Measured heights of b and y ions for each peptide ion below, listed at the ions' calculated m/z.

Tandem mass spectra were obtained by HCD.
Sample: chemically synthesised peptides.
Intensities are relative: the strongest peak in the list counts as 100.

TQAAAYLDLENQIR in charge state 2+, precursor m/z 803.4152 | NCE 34
1) 175.119 | 26 y1
2) 230.114 | 10 b2
3) 301.151 | 7 b3
4) 372.188 | 9 b4
5) 416.262 | 1 y3
6) 443.225 | 11 b5
7) 444.233 | 2 y7²⁺
8) 606.288 | 100 b6
9) 719.372 | 65 b7
10) 887.458 | 2 y7

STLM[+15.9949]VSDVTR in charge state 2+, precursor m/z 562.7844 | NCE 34
1) 175.119 | 82 y1
2) 189.087 | 32 b2
3) 276.167 | 9 y2
4) 302.171 | 21 b3
5) 375.235 | 24 y3
6) 449.206 | 15 b4
7) 490.262 | 8 y4
8) 577.294 | 79 y5
9) 676.362 | 100 y6

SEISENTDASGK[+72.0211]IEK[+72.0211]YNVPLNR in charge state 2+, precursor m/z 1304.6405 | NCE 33
1) 175.119 | 9 y1
2) 217.082 | 12 b2
3) 289.162 | 3 y2
4) 330.166 | 6 b3
5) 402.246 | 2 y3
6) 417.198 | 2 b4
7) 499.299 | 100 y4
8) 546.241 | 1 b5
9) 598.367 | 11 y5
10) 660.284 | 2 b6
11) 712.410 | 17 y6
12) 761.331 | 2 b7
13) 875.473 | 19 y7
14) 876.358 | 2 b8
15) 947.395 | 2 b9
16) 1034.427 | 1 b10
17) 1075.589 | 16 y8
18) 1204.632 | 22 y9
19) 1291.565 | 1 b12
20) 1317.716 | 15 y10
21) 1517.832 | 3 y11
22) 1574.854 | 13 y12
23) 1661.886 | 11 y13
24) 1732.923 | 6 y14
25) 1847.950 | 5 y15
26) 1948.997 | 2 y16

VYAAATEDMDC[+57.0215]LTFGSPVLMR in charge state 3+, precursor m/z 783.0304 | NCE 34
1) 175.119 | 23 y1
2) 263.139 | 34 b2
3) 306.159 | 7 y2
4) 308.186 | 6 y5²⁺
5) 334.176 | 22 b3
6) 405.213 | 8 b4
7) 419.243 | 11 y3
8) 476.250 | 7 b5
9) 518.312 | 5 y4
10) 577.298 | 3 b6
11) 615.365 | 43 y5
12) 702.397 | 23 y6
13) 706.341 | 2 b7
14) 759.418 | 100 y7
15) 821.368 | 8 b8
16) 821.375 | 8 y14²⁺
17) 906.487 | 69 y8
18) 952.408 | 3 b9
19) 1007.534 | 57 y9
20) 1067.435 | 5 b10
21) 1120.618 | 11 y10
22) 1227.466 | 3 b11
23) 1280.649 | 6 y11

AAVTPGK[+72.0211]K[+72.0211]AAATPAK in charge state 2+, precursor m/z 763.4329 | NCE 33
1) 143.081 | 12 b2
2) 147.113 | 10 y1
3) 218.150 | 4 y2
4) 242.150 | 29 b3
5) 315.184 | 1 y7²⁺
6) 315.203 | 42 y3
7) 343.198 | 24 b4
8) 349.198 | 1 b7²⁺
9) 415.243 | 1 y8²⁺
10) 416.250 | 10 y4
11) 440.250 | 1 b5
12) 487.287 | 6 y5
13) 497.272 | 3 b6
14) 543.811 | 2 y10²⁺
15) 558.325 | 9 y6
16) 592.338 | 91 y11²⁺
17) 629.362 | 15 y7
18) 642.862 | 19 y12²⁺
19) 697.388 | 14 b7
20) 829.478 | 16 y8
21) 897.504 | 1 b8
22) 968.541 | 1 b9
23) 1029.594 | 5 y9
24) 1086.615 | 17 y10
25) 1110.615 | 1 b11
26) 1183.668 | 100 y11
27) 1211.663 | 1 b12
28) 1284.716 | 18 y12
29) 1383.784 | 1 y13

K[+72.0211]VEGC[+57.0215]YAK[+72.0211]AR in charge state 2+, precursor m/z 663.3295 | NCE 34
1) 175.119 | 58 y1
2) 246.156 | 38 y2
3) 300.192 | 100 b2
4) 429.234 | 51 b3
5) 446.272 | 38 y3
6) 449.216 | 3 y7²⁺
7) 486.256 | 5 b4
8) 517.309 | 64 y4
9) 680.373 | 79 y5
10) 809.350 | 3 b6
11) 880.387 | 2 b7
12) 897.425 | 53 y7

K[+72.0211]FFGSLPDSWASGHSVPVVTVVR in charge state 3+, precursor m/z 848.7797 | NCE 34
1) 175.119 | 23 y1
2) 274.187 | 6 y2
3) 348.192 | 51 b2
4) 373.256 | 4 y3
5) 474.303 | 15 y4
6) 495.260 | 36 b3
7) 546.830 | 3 y10²⁺
8) 552.282 | 3 b4
9) 573.372 | 8 y5
10) 618.857 | 3 y12²⁺
11) 654.375 | 7 y13²⁺
12) 672.440 | 3 y6
13) 747.415 | 6 y14²⁺
14) 769.493 | 100 y7
15) 790.931 | 22 y15²⁺
16) 848.444 | 11 y16²⁺
17) 849.451 | 11 b7
18) 868.561 | 17 y8
19) 896.971 | 91 y17²⁺
20) 953.513 | 12 y18²⁺
21) 955.594 | 45 y9
22) 997.029 | 7 y19²⁺
23) 1025.539 | 23 y20²⁺
24) 1092.652 | 23 y10
25) 1099.074 | 29 y21²⁺
26) 1149.674 | 31 y11
27) 1172.608 | 5 y22²⁺
28) 1236.706 | 42 y12
29) 1307.743 | 38 y13
30) 1493.822 | 9 y14
31) 1580.854 | 8 y15
32) 1695.881 | 3 y16
33) 1792.934 | 13 y17

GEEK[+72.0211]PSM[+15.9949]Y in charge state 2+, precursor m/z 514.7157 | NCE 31
1) 182.081 | 66 y1
2) 187.071 | 82 b2
3) 307.145 | 6 b5²⁺
4) 316.114 | 17 b3
5) 329.117 | 39 y2
6) 350.661 | 1 b6²⁺
7) 416.149 | 17 y3
8) 486.205 | 1 y7²⁺
9) 513.201 | 100 y4
10) 516.230 | 38 b4
11) 613.283 | 8 b5
12) 700.315 | 13 b6
13) 713.317 | 11 y5
14) 847.350 | 5 b7

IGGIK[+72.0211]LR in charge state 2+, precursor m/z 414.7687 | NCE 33
1) 171.113 | 2 b2
2) 175.119 | 54 y1
3) 228.134 | 61 b3
4) 288.203 | 2 y2
5) 301.205 | 2 y4²⁺
6) 341.218 | 4 b4
7) 488.319 | 90 y3
8) 601.403 | 100 y4
9) 715.446 | 80 y6

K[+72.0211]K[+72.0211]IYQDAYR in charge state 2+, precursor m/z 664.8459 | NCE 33
1) 175.119 | 17 y1
2) 338.182 | 4 y2
3) 401.239 | 38 b2
4) 409.219 | 19 y3
5) 514.324 | 17 b3
6) 524.246 | 8 y4
7) 564.788 | 1 y8²⁺
8) 652.305 | 14 y5
9) 677.387 | 1 b4
10) 815.368 | 64 y6
11) 920.472 | 1 b6
12) 928.452 | 100 y7
13) 1128.568 | 25 y8

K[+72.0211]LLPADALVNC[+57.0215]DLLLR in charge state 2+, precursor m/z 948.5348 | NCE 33
1) 175.119 | 25 y1
2) 288.203 | 11 y2
3) 314.207 | 100 b2
4) 401.287 | 5 y3
5) 427.292 | 92 b3
6) 514.371 | 31 y4
7) 524.344 | 3 b4
8) 629.398 | 5 y5
9) 781.445 | 3 b7
10) 1495.782 | 3 b13

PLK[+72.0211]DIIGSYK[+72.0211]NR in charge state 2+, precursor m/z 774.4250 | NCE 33
1) 175.119 | 13 y1
2) 211.144 | 15 b2
3) 289.162 | 4 y2
4) 411.260 | 33 b3
5) 489.278 | 6 y3
6) 526.287 | 56 b4
7) 639.371 | 21 b5
8) 652.341 | 7 y4
9) 739.373 | 17 y5
10) 752.455 | 3 b6
11) 796.395 | 100 y6
12) 909.479 | 87 y7
13) 1022.563 | 39 y8
14) 1137.590 | 79 y9
15) 1337.706 | 50 y10
16) 1450.790 | 12 y11

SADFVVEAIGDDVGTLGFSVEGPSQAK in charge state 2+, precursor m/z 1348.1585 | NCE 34
1) 147.113 | 5 y1
2) 159.076 | 10 b2
3) 218.150 | 6 y2
4) 274.103 | 45 b3
5) 346.208 | 11 y3
6) 421.172 | 42 b4
7) 433.241 | 6 y4
8) 520.240 | 40 b5
9) 530.293 | 32 y5
10) 587.315 | 100 y6
11) 619.309 | 15 b6
12) 716.357 | 45 y7
13) 748.351 | 18 b7
14) 815.426 | 19 y8
15) 819.388 | 26 b8
16) 902.458 | 35 y9
17) 932.472 | 5 b9
18) 1049.526 | 15 y10
19) 1088.542 | 2 y22²⁺
20) 1106.548 | 51 y11
21) 1219.632 | 18 y12
22) 1320.679 | 7 y13
23) 1377.701 | 37 y14
24) 1476.769 | 12 y15
25) 1591.796 | 9 y16
26) 1706.823 | 7 y17
27) 1763.845 | 25 y18
28) 1876.929 | 7 y19
29) 1947.966 | 6 y20